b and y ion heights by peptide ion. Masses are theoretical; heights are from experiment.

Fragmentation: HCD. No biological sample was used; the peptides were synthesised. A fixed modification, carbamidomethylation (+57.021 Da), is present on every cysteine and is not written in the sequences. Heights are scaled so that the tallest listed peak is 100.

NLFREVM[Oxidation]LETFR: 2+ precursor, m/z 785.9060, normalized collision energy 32
175.12 100 y1
228.13 50 b2
423.24 100 y3
665.36 25 y5
759.41 25 b6
1148.58 25 b9

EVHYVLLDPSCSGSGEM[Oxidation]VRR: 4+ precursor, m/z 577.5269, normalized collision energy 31
175.12 11 y1
229.12 13 b2
366.18 18 b3
385.51 4 y10(3+)
446.87 77 y12(3+)
454.22 10 y8(2+)
485.21 3 y13(3+)
497.74 31 y9(2+)
529.24 20 b4
533.78 2 b9(2+)
577.32 78 y4
577.76 47 y10(2+)
621.27 50 y11(2+)
628.31 38 b5
669.80 100 y12(2+)
727.31 15 y13(2+)
741.39 46 b6
783.85 5 y14(2+)
854.48 11 b7
969.50 22 b8

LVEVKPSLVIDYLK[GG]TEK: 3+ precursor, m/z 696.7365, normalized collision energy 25
147.11 9 y1
213.16 49 b2
276.16 4 y2
342.20 15 b3
366.72 4 y5(2+)
377.20 19 y3
433.77 5 b8(2+)
441.27 12 b4
448.25 16 y6(2+)
483.31 16 b9(2+)
505.76 13 y7(2+)
539.85 5 b10(2+)
562.30 32 y8(2+)
569.37 4 b5
597.36 29 b11(2+)
611.84 6 y9(2+)
619.34 45 y4
678.89 6 b12(2+)
732.43 42 y5
735.43 4 b13(2+)
753.45 14 b7
760.42 8 y12(2+)
824.47 13 y13(2+)
856.50 9 b14(2+)
866.53 51 b8
874.00 18 y14(2+)
895.49 42 y6
938.52 100 y15(2+)
965.60 72 b9
971.55 6 b16(2+)
988.06 20 y16(2+)
1010.52 94 y7
1078.69 7 b10
1123.60 43 y8
1193.71 19 b11
1222.67 5 y9
1356.78 5 b12
1469.86 2 b13
1519.84 6 y12

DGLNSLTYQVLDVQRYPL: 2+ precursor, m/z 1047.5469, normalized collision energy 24
229.15 100 y2
286.14 8 b3
392.22 36 y3
400.18 9 b4
487.21 12 b5
548.32 39 y4
600.30 18 b6
676.38 49 y5
701.35 18 b7
775.45 26 y6
851.94 30 b15(2+)
864.41 10 b8
890.47 61 y7
904.98 2 y15(2+)
933.47 35 b16(2+)
982.00 5 b17(2+)
992.47 17 b9
1003.56 56 y8
1091.54 30 b10
1102.63 34 y9
1204.62 16 b11
1230.68 36 y10
1319.65 12 b12
1393.75 39 y11
1418.72 12 b13
1494.80 53 y12
1546.77 5 b14
1607.88 9 y13
1694.91 9 y14
1702.88 21 b15
1808.95 3 y15
1865.94 44 b16

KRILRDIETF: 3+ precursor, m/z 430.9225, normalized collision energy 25
166.09 50 y1
267.13 13 y2
391.75 10 b6(2+)
448.30 4 b7(2+)
512.82 89 b8(2+)
563.34 100 b9(2+)

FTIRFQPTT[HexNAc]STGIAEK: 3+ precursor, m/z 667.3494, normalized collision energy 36
147.11 52 y1
249.12 12 b2
276.16 38 y2
347.19 75 y3
397.22 3 b6(2+)
460.28 10 y4
496.27 3 b8(2+)
517.30 26 y5
518.31 23 b4
618.35 17 y6
665.38 13 b5
705.38 26 y7
793.44 100 b6
890.49 33 b7
991.54 18 b8

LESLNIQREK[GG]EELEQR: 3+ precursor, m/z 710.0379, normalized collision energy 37
175.12 25 y1
243.13 47 b2
303.18 48 y2
330.17 16 b3
432.22 7 y3
545.30 18 y4
557.29 2 b5
665.84 13 y9(2+)
674.35 16 y5
729.87 26 y10(2+)
786.41 27 y11(2+)
792.40 1 b12(2+)
803.39 12 y6
843.43 53 y12(2+)
899.97 19 y13(2+)
943.49 100 y14(2+)
1008.01 31 y15(2+)
1045.53 9 y7
1083.58 2 b9
1174.57 9 y8
1454.76 2 b11
1583.80 4 b12

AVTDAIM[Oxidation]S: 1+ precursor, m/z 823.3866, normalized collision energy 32
171.11 26 b2
253.09 80 y2
272.16 12 b3
366.17 29 y3
387.19 46 b4
458.22 100 b5
571.31 22 b6
718.34 4 b7

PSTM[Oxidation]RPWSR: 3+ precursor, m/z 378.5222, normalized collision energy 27
175.12 6 y1
185.09 6 b2
351.20 4 y5(2+)
424.71 2 y6(2+)
448.23 4 y3
475.24 27 y7(2+)
518.75 100 y8(2+)
545.28 15 y4